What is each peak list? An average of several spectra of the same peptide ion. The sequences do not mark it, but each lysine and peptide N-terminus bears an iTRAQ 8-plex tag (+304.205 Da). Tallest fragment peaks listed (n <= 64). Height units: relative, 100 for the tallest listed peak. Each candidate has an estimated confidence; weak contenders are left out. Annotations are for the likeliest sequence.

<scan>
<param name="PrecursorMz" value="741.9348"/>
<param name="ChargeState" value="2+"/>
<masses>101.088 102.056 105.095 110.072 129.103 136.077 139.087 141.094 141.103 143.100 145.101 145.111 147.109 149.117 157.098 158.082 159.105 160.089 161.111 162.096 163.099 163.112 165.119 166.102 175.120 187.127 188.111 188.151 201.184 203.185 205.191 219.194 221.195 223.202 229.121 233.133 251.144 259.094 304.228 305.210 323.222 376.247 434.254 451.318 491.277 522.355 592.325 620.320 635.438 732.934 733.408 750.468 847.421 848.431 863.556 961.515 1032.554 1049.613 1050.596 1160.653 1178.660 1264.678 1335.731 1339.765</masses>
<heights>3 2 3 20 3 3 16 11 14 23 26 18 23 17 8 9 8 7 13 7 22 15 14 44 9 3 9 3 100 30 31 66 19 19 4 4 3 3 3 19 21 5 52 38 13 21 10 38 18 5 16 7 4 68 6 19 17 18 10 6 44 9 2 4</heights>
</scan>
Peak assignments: 451.318 y1 | 522.355 y2 | 635.438 y3 | 750.468 y4 | 863.556 y5 | 1049.613 y7 | 434.254 b1 | 491.277 b2 | 620.320 b3 | 733.408 b4 | 848.431 b5 | 961.515 b6 | 1032.554 b7 | 592.325 a3 | 732.934 prec-H2O^2 | 102.056 immonium E | 305.210 intact tag
Call: EGEIDIAK - firm
Explained intensity: 33%
Cleavages seen: 7 of 7
Protein's organism: Escherichia coli

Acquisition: The sample derives from Escherichia coli. The experiment used HCD for fragmentation.